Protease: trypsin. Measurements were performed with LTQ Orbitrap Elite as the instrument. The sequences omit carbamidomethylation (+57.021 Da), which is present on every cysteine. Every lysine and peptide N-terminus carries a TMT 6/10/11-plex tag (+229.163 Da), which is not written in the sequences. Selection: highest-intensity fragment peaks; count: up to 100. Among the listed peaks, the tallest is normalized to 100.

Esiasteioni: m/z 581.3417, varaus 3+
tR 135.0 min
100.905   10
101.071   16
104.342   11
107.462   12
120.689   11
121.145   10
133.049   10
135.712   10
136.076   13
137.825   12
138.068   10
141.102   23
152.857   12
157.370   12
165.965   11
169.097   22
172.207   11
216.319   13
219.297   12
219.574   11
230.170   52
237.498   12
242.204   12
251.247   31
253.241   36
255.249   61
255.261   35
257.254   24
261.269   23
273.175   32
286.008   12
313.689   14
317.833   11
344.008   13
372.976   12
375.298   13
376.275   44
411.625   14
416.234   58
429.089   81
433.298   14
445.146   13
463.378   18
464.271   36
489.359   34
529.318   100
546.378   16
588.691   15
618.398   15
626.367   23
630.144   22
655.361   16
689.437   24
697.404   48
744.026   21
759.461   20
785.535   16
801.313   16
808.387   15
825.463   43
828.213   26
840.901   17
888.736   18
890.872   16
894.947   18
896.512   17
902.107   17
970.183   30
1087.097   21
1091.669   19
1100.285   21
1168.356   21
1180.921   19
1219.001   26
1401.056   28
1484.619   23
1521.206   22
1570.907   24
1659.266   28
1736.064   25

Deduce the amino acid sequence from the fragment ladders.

The 3+ precursor ion, m/z 581.3417, has neutral mass 1741.003 Da.

From a start of water plus a proton (19.018), the y ions read from the C-terminal end:
y1 376.275: +357.257 = K(+229.16)
y2 489.359: +113.084 = L/I
y3 618.398: +129.039 = E
y4 689.437: +71.039 = A
Gap between the last y ion and the whole peptide (MH+): 1052.57 = an unassigned stretch

From the N-terminus, the b series, with one proton (1.007) as its origin:
b ion 416.234: +415.227 = a mass that would fit W, or A + D, or E + G, after taking off the terminal +229.16
b ion 529.318: +113.084 = L/I
b ion 626.367: +97.049 = P
b ion 697.404: +71.037 = A
b ion 825.463: +128.059 = Q

The complement of y 689.437 lies 228.12 from b 825.463: a mass that would fit D + L/I, or E + V

So far the sequence reads [415.227]LPAQ[228.12]AELK, with masses in place of the unread parts. Leu and Ile weigh the same, so both are written L.

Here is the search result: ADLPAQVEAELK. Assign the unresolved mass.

The gap of 415.227 is (+229.16)-AD, calculated 415.227.
The gap of 228.12 is VE, calculated 228.111.
Its calculated mass is 1741.003 Da, and the precursor gives 1741.003.

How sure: confident
Peak assignments: 376.275: y1; 489.359: y2; 618.398: y3; 689.437: y4; 416.234: b2; 529.318: b3; 626.367: b4; 697.404: b5; 825.463: b6; 101.071: imm. Q; 230.170: intact tag